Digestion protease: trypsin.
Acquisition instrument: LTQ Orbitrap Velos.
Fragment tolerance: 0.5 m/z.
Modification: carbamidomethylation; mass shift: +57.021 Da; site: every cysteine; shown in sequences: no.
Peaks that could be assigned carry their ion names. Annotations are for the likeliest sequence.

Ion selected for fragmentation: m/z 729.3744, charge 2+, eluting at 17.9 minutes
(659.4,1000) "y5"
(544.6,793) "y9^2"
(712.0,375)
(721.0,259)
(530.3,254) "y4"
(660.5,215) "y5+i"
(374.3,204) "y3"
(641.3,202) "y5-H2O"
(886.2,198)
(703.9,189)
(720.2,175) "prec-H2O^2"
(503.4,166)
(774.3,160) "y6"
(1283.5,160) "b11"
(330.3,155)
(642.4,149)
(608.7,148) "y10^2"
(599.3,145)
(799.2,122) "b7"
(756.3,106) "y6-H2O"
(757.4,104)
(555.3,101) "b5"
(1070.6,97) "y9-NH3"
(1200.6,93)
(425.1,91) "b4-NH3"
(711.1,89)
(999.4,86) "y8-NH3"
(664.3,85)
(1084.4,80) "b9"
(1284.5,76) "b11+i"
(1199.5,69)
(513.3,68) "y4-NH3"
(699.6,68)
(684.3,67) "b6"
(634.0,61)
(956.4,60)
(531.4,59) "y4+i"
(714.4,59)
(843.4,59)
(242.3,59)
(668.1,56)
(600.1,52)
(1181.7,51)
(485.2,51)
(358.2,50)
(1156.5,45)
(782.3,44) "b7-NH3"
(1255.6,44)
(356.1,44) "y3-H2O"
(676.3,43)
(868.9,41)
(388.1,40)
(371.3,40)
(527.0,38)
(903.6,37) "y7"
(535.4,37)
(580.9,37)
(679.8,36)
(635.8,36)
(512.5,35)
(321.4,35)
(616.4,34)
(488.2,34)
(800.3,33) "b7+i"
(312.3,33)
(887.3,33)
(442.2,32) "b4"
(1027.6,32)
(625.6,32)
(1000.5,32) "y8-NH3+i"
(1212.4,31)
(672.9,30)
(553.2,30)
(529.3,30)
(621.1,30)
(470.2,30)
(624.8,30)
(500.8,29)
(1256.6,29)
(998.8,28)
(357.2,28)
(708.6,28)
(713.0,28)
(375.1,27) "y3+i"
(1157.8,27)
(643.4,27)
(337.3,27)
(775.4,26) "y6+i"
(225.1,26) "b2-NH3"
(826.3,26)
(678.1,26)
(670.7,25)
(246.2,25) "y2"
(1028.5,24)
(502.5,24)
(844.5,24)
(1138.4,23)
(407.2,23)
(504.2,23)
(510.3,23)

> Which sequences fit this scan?
LQEALEDERQAR
Est. probability: 99%